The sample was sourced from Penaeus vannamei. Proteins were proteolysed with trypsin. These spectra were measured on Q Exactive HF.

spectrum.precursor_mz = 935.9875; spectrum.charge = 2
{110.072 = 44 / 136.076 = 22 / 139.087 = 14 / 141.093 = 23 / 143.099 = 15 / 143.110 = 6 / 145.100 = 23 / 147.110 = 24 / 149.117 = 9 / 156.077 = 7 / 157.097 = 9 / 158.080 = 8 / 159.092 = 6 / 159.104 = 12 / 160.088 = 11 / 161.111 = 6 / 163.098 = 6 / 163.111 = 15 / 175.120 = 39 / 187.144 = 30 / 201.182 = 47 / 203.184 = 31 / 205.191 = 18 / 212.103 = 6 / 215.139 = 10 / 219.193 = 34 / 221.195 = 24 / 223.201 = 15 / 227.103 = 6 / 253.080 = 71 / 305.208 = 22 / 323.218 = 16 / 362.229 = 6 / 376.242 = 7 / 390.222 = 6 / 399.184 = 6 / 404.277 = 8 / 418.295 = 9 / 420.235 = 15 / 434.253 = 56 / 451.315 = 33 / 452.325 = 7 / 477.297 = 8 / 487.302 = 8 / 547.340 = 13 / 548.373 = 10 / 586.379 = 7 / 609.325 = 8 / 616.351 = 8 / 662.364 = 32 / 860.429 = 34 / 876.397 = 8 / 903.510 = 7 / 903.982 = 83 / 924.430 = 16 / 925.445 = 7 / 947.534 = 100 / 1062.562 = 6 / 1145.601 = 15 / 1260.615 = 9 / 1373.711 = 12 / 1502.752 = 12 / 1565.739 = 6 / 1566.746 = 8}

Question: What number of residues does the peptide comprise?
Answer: Number of residues: 14.

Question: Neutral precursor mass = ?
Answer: Taking the proton mass 1.00728 off the m/z and then multiplying by 2 gives 1869.960 Da.

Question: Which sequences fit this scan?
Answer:
* (itraq8)-ELDM(ox)DPYTVAGLAR	probable

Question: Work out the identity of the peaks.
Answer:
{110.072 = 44 none / 136.076 = 22 immonium Y / 139.087 = 14 none / 141.093 = 23 none / 143.099 = 15 none / 143.110 = 6 none / 145.100 = 23 none / 147.110 = 24 none / 149.117 = 9 none / 156.077 = 7 none / 157.097 = 9 none / 158.080 = 8 none / 159.092 = 6 none / 159.104 = 12 none / 160.088 = 11 none / 161.111 = 6 none / 163.098 = 6 none / 163.111 = 15 none / 175.120 = 39 y1 / 187.144 = 30 none / 201.182 = 47 none / 203.184 = 31 none / 205.191 = 18 none / 212.103 = 6 none / 215.139 = 10 none / 219.193 = 34 none / 221.195 = 24 none / 223.201 = 15 none / 227.103 = 6 none / 253.080 = 71 none / 305.208 = 22 none / 323.218 = 16 none / 362.229 = 6 none / 376.242 = 7 none / 390.222 = 6 none / 399.184 = 6 none / 404.277 = 8 none / 418.295 = 9 none / 420.235 = 15 none / 434.253 = 56 b1 / 451.315 = 33 none / 452.325 = 7 none / 477.297 = 8 none / 487.302 = 8 y5 / 547.340 = 13 b2 / 548.373 = 10 none / 586.379 = 7 none / 609.325 = 8 none / 616.351 = 8 none / 662.364 = 32 b3 / 860.429 = 34 b5-CH4SO / 876.397 = 8 none / 903.510 = 7 none / 903.982 = 83 p-CH4SO 2+ / 924.430 = 16 b5 / 925.445 = 7 none / 947.534 = 100 y9 / 1062.562 = 6 y10 / 1145.601 = 15 y11-CH4SO / 1260.615 = 9 none / 1373.711 = 12 y13-CH4SO / 1502.752 = 12 none / 1565.739 = 6 none / 1566.746 = 8 none}

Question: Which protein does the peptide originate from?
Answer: ubiquitinyl hydrolase 1 (C7M84_018396, A0A423SHS6), residues 1785 to 1798.